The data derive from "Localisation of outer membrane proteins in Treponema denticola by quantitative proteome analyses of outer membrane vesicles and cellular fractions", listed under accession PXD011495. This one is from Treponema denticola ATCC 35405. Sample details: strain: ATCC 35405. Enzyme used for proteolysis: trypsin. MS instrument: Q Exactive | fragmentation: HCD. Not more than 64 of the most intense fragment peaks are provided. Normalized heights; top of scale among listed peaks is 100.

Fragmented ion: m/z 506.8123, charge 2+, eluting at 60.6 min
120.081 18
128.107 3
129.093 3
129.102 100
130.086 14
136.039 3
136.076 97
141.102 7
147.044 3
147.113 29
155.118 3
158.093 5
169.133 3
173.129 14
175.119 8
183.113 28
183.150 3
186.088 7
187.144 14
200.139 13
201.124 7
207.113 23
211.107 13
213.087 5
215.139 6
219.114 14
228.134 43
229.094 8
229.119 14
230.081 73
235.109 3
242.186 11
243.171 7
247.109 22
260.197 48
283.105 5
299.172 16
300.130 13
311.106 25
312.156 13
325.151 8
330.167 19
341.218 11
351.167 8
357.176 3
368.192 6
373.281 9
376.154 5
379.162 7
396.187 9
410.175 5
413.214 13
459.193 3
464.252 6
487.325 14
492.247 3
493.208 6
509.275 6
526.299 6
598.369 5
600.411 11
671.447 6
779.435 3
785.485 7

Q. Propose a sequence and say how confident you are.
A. LNNALNILK
Est. probability: 99%

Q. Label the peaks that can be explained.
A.
129.10	y(1)-H2O
130.09	y(1)-NH3
147.11	y(1)
200.14	a(2)
211.11	b(2)-NH3
228.13	b(2)
242.19	y(2)-H2O
243.17	y(2)-NH3
260.20	y(2)
299.17	int NAL
300.13	int NNA
325.15	b(3)-NH3
341.22	int LNI
373.28	y(3)
396.19	b(4)-NH3
413.21	b(4)
487.33	y(4)
509.28	b(5)-NH3
526.30	b(5)
600.41	y(5)
671.45	y(6)
785.49	y(7)

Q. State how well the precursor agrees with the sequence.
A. The m/z should be 506.8111 in theory, so the error is +2.3 ppm.